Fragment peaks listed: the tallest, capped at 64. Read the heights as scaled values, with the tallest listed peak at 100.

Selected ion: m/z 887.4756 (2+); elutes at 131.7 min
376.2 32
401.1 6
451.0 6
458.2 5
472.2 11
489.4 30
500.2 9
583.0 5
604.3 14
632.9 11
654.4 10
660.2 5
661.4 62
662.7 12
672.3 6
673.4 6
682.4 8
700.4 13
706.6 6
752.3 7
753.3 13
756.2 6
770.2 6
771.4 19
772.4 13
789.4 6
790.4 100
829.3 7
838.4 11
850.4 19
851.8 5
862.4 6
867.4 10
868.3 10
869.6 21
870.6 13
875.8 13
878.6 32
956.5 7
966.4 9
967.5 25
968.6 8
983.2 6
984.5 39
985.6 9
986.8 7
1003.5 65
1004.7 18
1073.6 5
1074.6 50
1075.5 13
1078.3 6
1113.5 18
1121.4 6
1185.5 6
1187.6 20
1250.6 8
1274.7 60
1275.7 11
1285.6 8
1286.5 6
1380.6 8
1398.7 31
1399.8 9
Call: GEVDVSLANVEGDLK(tmt)
Est. probability: 0.99
Other contenders: none
PTMs: a TMT 6/10/11-plex tag on K15
Explained intensity: 76%
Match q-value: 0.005
From protein: Neuroblast differentiation-associated protein AHNAK (AHNAK, Q09666)
Protein positions: 3235-3249
Species: Homo sapiens
Precursor neutral mass: 1772.937 Da
Residues whose order the peaks leave open: G1-D4, N9-V10
Assignments:
y1	376.2
b4	401.1
a5	472.2
y2	489.4
b5	500.2
y3	604.3
y4	661.4
a7	672.3
b7-H2O	682.4
b7	700.4
b8-H2O	753.3
b8	771.4
y5	790.4
b9-H2O	867.4
b9-NH3	868.3
precursor-H2O²⁺	878.6
a10	956.5
b10-H2O	966.4
b10-NH3	967.5
b10-NH3 M+1	968.6
b10	984.5
y7	1003.5
y7 M+1	1004.7
y8	1074.6
y8 M+1	1075.5
b11	1113.5
y9	1187.6
y10	1274.7
y10 M+1	1275.7
b13	1285.6
b13 M+1	1286.5
b14-H2O	1380.6
b14	1398.7
b14 M+1	1399.8

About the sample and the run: Species: Homo sapiens. For digestion, trypsin was used. Mass spectrometer: Orbitrap Fusion. Fragmentation method: CID. Low-resolution MS/MS; allow 0.5 m/z on fragment masses.